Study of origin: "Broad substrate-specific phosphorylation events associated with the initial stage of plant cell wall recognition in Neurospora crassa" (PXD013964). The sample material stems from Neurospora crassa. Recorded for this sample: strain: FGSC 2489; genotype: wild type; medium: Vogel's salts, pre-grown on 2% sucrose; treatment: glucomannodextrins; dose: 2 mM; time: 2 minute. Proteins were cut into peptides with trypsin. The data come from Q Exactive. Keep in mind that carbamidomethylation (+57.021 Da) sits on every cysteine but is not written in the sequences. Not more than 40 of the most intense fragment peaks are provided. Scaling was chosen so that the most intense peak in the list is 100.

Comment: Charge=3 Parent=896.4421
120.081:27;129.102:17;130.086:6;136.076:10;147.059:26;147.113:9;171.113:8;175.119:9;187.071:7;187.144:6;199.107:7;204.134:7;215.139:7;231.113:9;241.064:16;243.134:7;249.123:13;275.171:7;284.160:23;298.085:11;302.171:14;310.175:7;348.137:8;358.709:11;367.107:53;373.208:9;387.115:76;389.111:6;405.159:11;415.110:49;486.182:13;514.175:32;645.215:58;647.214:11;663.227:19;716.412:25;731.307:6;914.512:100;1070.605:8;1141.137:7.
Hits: {"TSLAPSMLQDSADNGEGVPTPMLSIR": 0.60, "none of these": 0.40}
Neutral mass: 2686.304 Da
Fragment assignments: y_1 = 175.119 | y_6 = 716.412 | y_6 2+ = 358.709 | y_8 = 914.512 | y_10 = 1070.605 | b_3 = 302.171 | b_4 = 373.208 | b_3-H2O = 284.160